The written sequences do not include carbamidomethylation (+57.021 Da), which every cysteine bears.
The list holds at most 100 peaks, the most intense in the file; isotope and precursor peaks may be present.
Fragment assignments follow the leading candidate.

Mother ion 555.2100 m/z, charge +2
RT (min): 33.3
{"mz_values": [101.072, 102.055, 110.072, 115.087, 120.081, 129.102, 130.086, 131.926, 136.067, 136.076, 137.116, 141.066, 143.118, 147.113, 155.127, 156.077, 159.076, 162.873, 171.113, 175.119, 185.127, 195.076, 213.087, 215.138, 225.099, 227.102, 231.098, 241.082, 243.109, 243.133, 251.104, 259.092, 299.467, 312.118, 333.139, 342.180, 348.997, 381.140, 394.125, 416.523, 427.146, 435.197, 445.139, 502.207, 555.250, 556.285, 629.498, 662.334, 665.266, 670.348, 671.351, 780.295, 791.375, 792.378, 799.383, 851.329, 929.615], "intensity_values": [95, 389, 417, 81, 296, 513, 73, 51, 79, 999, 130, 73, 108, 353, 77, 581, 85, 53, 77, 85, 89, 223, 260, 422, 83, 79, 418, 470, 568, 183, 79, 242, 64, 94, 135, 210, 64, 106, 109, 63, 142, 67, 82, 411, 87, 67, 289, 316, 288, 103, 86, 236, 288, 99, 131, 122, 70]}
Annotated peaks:
156.077: y1
243.109: y2
342.180: y3
502.207: y4
665.266: y5
333.139: y5 2+
780.295: y6
851.329: y7
259.092: b2
225.099: y2-H2O
241.082: b2-H2O
312.118: b3-H2O
427.146: b4-H2O
102.055: a1
231.098: a2
110.072: immonium H
136.076: immonium Y
Proposed peptide: EQ[+0.9840]ADYCVSH - probable
Modified residues: deamidation on Q2 | Elemental formula: C45H64N12O19S | Calculated mass: 1108.4131 Da | Matched intensity: 51% | Source protein: Spectrin alpha chain, non-erythrocytic 1 (SPTAN1, Q13813) | Position in protein: 2436-2444 | Measured neutral mass: 1108.405 Da | Residues whose order the peaks leave open: E1-Q2

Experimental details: The sample derives from Homo sapiens. Conditions of this sample: material: formalin-fixed paraffin-embedded tumor tissue; clinical group: diffuse large B-cell lymphoma; mixed: patient tumor and super-SILAC cell line standard; extract: tryptic peptides, strong anion exchange fractionation. The technique used to fragment the peptides was HCD.